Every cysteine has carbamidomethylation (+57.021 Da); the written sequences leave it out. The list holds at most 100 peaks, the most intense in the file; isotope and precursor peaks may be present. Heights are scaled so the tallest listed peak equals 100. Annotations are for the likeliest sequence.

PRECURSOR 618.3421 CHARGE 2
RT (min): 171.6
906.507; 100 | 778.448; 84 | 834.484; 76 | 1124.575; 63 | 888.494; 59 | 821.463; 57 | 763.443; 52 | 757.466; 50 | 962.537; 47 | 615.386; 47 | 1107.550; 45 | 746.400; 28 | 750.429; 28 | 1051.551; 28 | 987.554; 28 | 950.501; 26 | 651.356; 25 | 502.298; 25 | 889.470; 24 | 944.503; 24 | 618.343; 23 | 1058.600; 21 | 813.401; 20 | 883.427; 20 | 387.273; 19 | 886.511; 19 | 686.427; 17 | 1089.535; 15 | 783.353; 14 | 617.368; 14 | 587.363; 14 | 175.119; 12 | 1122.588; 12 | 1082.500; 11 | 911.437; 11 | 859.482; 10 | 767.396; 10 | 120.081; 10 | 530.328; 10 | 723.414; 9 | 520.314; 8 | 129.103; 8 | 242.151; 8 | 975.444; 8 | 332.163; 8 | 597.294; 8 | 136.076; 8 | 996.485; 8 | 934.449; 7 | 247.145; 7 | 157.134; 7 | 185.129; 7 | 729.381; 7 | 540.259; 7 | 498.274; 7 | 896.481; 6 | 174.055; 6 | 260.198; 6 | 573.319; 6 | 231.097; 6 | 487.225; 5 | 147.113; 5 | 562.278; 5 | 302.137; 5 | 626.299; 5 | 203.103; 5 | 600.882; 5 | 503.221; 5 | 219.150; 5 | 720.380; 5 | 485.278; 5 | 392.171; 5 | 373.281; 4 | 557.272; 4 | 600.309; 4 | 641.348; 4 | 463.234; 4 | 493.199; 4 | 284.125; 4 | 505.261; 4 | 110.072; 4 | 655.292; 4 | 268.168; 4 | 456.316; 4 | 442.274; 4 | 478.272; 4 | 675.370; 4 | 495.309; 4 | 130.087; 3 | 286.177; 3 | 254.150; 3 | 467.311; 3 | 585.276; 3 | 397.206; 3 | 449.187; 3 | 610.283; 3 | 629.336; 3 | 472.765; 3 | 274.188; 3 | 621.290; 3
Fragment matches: 147.113 -> y1 | 260.198 -> y2 | 373.281 -> y3 | 520.314 -> y4 | 651.356 -> y5 | 750.429 -> y6 | 821.463 -> y7 | 950.501 -> y8 | 1051.551 -> y9 | 1122.588 -> y10 | 185.129 -> b2 | 286.177 -> b3 | 129.103 -> y1-H2O | 130.087 -> y1-NH3 | 456.316 -> y4-CH4SO | 587.363 -> y5-CH4SO | 686.427 -> y6-CH4SO | 757.466 -> y7-CH4SO | 886.511 -> y8-CH4SO | 987.554 -> y9-CH4SO | 268.168 -> b3-H2O | 397.206 -> b4-H2O | 157.134 -> a2 | 618.343 -> precursor^2
First choice: LATEAVMM(ox)ILK [probable]
Modifications: oxidation on M8; Calculated monoisotopic mass: 1234.6665 Da; Error: +2.5 ppm; Intensity explained: 26%; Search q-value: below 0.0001; Source protein: T-complex protein 1 subunit delta (BN1205_020320, B6KDJ0); Protein positions: 524-534; Measured neutral mass: 1234.670 Da; Order taken from the database: none

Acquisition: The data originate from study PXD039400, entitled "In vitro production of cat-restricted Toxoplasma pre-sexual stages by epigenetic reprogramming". The study's record names Homo sapiens and Toxoplasma gondii RH. Sample details: strain: RH AP2XII-1 mAID / AP2XI-2 mAID; material: infected human foreskin fibroblast cells; genotype: AP2XII-1 and AP2XI-2 conditional double knockdown (auxin-inducible degron); treatment: indole-3-acetic acid (AP2 depletion); time: 48 h; medium: DMEM with 10% fetal bovine serum. The digestion used trypsin. Measured on Q Exactive HF.